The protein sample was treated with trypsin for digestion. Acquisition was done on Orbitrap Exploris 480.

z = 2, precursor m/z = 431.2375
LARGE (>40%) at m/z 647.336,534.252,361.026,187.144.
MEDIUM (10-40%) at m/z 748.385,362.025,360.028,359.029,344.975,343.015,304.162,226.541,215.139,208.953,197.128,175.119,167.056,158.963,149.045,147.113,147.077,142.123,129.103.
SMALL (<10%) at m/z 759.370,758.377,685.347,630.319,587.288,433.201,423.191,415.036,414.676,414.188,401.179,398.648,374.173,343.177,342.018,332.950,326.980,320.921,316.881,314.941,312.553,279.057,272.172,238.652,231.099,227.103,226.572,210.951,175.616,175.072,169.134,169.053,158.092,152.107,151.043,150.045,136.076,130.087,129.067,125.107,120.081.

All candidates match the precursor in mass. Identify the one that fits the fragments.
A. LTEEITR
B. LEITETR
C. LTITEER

Option C: LTITEER. Matches (b and y ions) = 4 for A, 2 for B and 7 for C.

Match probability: 99%
Labelled peaks: 158.092 (y1-17), 175.119 (y1), 187.144 (a2), 197.128 (b2-18), 215.139 (b2), 304.162 (y2), 433.201 (y3), 534.252 (y4), 647.336 (y5), 748.385 (y6)